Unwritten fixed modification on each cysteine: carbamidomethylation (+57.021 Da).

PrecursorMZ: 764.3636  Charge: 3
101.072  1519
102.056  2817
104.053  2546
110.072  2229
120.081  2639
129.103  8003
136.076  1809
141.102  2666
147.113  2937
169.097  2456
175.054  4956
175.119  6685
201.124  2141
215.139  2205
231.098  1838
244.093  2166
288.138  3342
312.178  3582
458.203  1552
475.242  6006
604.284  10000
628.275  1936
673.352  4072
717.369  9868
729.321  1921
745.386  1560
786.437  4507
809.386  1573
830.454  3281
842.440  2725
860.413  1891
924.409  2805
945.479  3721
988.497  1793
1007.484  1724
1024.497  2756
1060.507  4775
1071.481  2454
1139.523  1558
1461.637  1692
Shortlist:
1. KNSITEISDNEDDLLEYHR - confident
Modifications: none
Error: -1.0 ppm
Matched intensity: 58%
Bond coverage: 11 of 18
Source protein: Pleckstrin homology-like domain family B member 1 (PHLDB1, Q86UU1)
Position in protein: 576-594
Residues whose order the peaks leave open: K1-E6, S8-D9, N10-E11
Fragment matches:
175.119 → y1
312.178 → y2
475.242 → y3
604.284 → y4
717.369 → y5
830.454 → y6
945.479 → y7
1060.507 → y8
673.352 → b6
786.437 → b7
988.497 → b9
1461.637 → b13
201.124 → int. SI
215.139 → int. IT
231.098 → int. TE
244.093 → int. NE
102.056 → E immonium
110.072 → H immonium
136.076 → Y immonium

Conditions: The sample was sourced from Homo sapiens. Experimental condition: material: kidney tissue; method: LC-MS/MS, Q Exactive HF. Protein cleavage by trypsin. Acquired with HCD fragmentation.